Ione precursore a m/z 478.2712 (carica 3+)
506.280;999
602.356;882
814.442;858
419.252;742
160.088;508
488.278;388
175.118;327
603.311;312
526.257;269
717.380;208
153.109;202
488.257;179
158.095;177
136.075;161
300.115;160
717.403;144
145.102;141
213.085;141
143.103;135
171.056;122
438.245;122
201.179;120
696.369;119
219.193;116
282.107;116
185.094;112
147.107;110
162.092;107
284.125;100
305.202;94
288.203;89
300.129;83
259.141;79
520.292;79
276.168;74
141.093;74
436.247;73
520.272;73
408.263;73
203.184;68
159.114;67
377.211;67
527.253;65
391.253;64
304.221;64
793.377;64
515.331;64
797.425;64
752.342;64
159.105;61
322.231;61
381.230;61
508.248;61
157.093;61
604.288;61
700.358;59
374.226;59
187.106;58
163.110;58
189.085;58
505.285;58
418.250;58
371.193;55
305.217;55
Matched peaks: 175.118 -> y1 | 288.203 -> y2 | 515.331 -> y4 | 602.356 -> y5 | 717.380 -> y6 | 814.442 -> y7 | 419.252 -> b1 | 506.280 -> b2 | 158.095 -> y1-NH3 | 700.358 -> y6-NH3 | 797.425 -> y7-NH3 | 488.278 -> b2-H2O | 391.253 -> a1 | 187.106 -> int SV | 213.085 -> int PD | 282.107 -> int PDS-H2O | 300.115 -> int PDS
Leading candidate: (itraq8)-NSLPDSVQIR
How sure: secure
Modifications: an iTRAQ 8-plex tag on the N-terminus | Precursor error: -4.9 ppm | Intensity explained: 52% | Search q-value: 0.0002 | Source protein: Eukaryotic translation initiation factor 6 (Eif6, O55135) | Species: Mus musculus | Residues the ladder does not order: V7-Q8

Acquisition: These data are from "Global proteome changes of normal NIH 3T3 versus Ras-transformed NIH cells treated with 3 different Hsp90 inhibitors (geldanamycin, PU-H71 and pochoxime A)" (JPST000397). The biological source of the sample is Mus musculus. Sample conditions: material: cultured fibroblast cells; time: 24 h treatment; medium: DMEM with 10% fetal bovine serum; mixed in run: normal NIH-3T3 and Ras-transformed NIH-3T3 cells treated with vehicle (DMSO), geldanamycin, PU-H71 or pochoxime A. Protease used: trypsin. The instrument used was TripleTOF 5600.